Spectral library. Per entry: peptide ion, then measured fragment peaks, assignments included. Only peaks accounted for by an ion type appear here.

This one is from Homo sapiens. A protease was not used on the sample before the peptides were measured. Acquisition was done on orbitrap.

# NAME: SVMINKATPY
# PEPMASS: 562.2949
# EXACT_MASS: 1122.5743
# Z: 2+
Peak;M/Z;Abundance;Ion
1;84.081;40;Imm-K-NH3
2;86.097;100;Imm-L/I
3;104.053;20;Imm-M
4;136.076;66;Imm-Y
5;159.113;88;a2
6;182.081;58;y1
7;187.108;39;b2
8;279.134;62;y2
9;318.150;13;b3
10;415.228;16;int(NKAT)
11;693.355;19;y6
12;726.410;84;b7-H2O
13;744.402;7;b7
14;806.431;11;y7
15;845.450;11;b8
16;942.522;7;b9
P(correct): 99%

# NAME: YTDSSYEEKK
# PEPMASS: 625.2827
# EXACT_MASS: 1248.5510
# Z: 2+
Peak;M/Z;Abundance;Ion
1;129.102;14;y1-H2O
2;136.076;100;Imm-Y
3;147.112;6;y1
4;217.082;2;int(TD)
5;237.123;49;a2
6;247.106;4;b2-H2O
7;265.118;17;b2
8;275.208;11;y2
9;362.136;4;b3-H2O
10;380.144;3;b3
11;386.240;4;y3-H2O
12;404.250;8;y3
13;422.156;4;int(YEE)
14;435.716;2;y7^2
15;493.229;4;y8^2
16;533.289;2;y4
17;543.751;8;y9^2
18;616.276;2;precursor-H2O^2
19;696.355;10;y5
20;783.385;18;y6
21;870.421;36;y7
22;967.434;5;y8-H2O
23;985.443;78;y8
24;1068.494;3;y9-H2O
25;1086.491;35;y9
26;1249.561;29;precursor
P(correct): 99%